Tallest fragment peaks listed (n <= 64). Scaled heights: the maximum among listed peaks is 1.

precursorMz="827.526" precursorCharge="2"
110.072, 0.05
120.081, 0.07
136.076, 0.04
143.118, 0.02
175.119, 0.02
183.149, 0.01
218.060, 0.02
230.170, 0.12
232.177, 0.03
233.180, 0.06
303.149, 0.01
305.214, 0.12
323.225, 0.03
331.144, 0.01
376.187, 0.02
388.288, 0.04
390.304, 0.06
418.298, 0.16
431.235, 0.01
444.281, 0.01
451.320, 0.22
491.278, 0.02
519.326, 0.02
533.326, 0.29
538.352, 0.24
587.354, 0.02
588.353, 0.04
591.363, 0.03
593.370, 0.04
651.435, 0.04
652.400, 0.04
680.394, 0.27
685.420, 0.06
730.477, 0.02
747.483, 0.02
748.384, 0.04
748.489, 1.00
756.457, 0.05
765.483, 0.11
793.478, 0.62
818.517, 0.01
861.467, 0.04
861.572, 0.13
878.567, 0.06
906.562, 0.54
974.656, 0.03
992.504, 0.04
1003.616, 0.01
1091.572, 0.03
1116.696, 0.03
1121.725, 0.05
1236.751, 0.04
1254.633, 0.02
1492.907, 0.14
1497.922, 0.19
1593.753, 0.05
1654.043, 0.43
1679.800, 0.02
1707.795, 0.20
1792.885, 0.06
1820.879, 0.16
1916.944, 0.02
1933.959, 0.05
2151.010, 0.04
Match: [TMTpro]-LDFLIPLSK[TMTpro] (confident, 99%)
Calculated monoisotopic mass: 1653.0362 Da | Explained intensity: 71% | Backbone bonds with an ion: 8 of 8 | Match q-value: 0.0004 | Taxon: Python bivittatus
Peak assignments: 120.081 (Imm-F), 305.214 (intact tag), 376.187 (int DFL), 390.304 (a1), 418.298 (b1), 451.320 (y1), 533.326 (b2), 538.352 (y2), 651.435 (y3), 652.400 (a3), 680.394 (b3), 730.477 (y4-H2O), 748.489 (y4), 765.483 (a4), 793.478 (b4), 818.517 (precursor-H2O++), 861.572 (y5), 878.567 (a5), 906.562 (b5), 974.656 (y6), 1003.616 (b6), 1116.696 (b7), 1121.725 (y7), 1236.751 (y8), 1654.043 (precursor)

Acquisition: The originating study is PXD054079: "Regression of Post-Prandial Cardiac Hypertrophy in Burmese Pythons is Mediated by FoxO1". Organism: Python bivittatus. Conditions of this sample: material: heart ventricle tissue; mixed: pooled feeding timepoints (TMT multiplex). Proteolytic enzyme: trypsin. Tandem mass spectra were obtained on Q Exactive HF-X. These are deconvoluted peaks, so an ion of higher charge, the precursor included, can appear at its 1+ m/z.